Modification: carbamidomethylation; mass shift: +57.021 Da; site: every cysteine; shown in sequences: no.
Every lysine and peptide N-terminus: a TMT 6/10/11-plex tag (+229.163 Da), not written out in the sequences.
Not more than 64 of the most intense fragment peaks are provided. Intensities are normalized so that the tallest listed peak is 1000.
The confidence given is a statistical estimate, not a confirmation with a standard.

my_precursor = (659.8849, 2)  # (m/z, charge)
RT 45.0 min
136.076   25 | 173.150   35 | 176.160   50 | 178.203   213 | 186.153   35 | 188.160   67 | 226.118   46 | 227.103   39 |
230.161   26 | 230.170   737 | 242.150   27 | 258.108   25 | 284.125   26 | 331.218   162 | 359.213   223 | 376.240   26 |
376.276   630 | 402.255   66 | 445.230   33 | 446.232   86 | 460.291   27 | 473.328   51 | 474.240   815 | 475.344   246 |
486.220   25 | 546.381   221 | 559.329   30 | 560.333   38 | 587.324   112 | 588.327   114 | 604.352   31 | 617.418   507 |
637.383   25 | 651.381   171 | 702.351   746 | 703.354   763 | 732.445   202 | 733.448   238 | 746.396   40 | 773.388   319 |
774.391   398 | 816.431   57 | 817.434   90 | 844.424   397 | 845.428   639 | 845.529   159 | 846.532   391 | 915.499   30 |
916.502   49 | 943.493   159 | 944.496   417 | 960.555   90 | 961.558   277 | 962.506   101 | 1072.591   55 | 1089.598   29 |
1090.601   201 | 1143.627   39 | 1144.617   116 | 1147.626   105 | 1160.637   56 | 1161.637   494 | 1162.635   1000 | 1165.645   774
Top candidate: EDIDAAVK
Conf.: 0.99
Modified residues: only the fixed ones | Explained intensity: 44% | Backbone bonds with an ion: 7 of 7 | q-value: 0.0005 | Protein's organism: Mus musculus | Observed mass: 1317.755 Da
Fragment assignments: 230.170 cleaved tag, 242.150 internal-AAV, 258.108 internal-DAA, 331.218 a1+, 359.213 b1+, 376.276 y1+, 474.240 b2+, 475.344 y2+, 546.381 y3+, 559.329 a3+, 587.324 b3+, 617.418 y4+, 702.351 b4+, 732.445 y5+, 773.388 b5+, 816.431 a6+, 844.424 b6+, 845.529 y6+, 915.499 a7+, 943.493 b7+, 960.555 y7+

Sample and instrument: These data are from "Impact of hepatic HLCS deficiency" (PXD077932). This sample is of Mus musculus origin. Experimental condition: run type: fraction series; material: liver; genotype: Hlcs floxed; time: 24 h fasted; tmt mix: eGFP-injected control and iCre-injected Hlcs liver knockout; fraction: 22. The proteins were cleaved with trypsin. The fragmentation method was HCD, and the measurements were made on Orbitrap Fusion Lumos.